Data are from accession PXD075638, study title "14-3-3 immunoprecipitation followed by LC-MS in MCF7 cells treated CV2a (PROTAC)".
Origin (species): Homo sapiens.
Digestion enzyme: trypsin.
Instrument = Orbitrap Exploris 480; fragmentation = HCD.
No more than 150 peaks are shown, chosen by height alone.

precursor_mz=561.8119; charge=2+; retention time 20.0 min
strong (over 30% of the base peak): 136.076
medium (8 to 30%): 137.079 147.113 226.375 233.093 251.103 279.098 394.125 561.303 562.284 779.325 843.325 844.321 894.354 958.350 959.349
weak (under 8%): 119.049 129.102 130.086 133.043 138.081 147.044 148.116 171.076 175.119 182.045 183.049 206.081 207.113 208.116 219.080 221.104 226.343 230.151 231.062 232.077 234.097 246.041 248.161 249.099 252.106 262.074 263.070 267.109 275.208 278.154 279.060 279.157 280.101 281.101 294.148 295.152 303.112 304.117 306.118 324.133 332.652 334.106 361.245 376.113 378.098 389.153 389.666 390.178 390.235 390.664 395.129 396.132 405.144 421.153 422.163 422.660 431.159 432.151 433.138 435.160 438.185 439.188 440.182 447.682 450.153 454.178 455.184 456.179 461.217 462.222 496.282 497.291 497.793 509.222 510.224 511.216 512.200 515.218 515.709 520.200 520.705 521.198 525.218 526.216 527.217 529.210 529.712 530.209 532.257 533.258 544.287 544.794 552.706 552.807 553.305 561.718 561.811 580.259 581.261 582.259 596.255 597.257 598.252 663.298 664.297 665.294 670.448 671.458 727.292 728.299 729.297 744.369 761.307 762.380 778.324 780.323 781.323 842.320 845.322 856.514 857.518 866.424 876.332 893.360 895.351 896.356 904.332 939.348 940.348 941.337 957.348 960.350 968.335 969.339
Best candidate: EHGEPLVITK
Assignment confidence: 90%
Other candidates: none in contention
Molecular formula: C50H83N13O16
Theoretical neutral mass: 1121.6081 Da
Mass error: +1.0 ppm
Backbone bonds with an ion: 7 of 9
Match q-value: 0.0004
From protein: Protein Shroom2 (SHROOM2, Q13796)
Species: Homo sapiens
Observed mass: 1121.609 Da
Order taken from the database: P5-V7
Matched peaks:
| m/z | ion |
|---|---|
| 129.10 | y1-H2O |
| 130.09 | y1-NH3 |
| 147.11 | y1 |
| 148.12 | y1 isotope |
| 230.15 | y2-H2O |
| 248.16 | y2 |
| 249.10 | b2-H2O |
| 267.11 | b2 |
| 306.12 | b3-H2O |
| 324.13 | b3 |
| 361.25 | y3 |
| 435.16 | b4-H2O |
| 497.29 | y9++ |
| 497.79 | y9++ isotope |
| 552.81 | precursor-H2O++ |
| 553.31 | precursor-H2O++ isotope |
| 561.81 | precursor++ |
| 670.45 | y6 |
| 744.37 | b7-H2O |
| 762.38 | b7 |
| 856.51 | y8 |
| 857.52 | y8 isotope |
Probable second peptide in the scan: YDDM(ox)AAC(cam)MK [z=2] - y2 278.15, b2 279.10, b3 394.13, y3 438.19, y4 509.22, y5 580.26, y6 727.29, y7 842.32, y8 957.35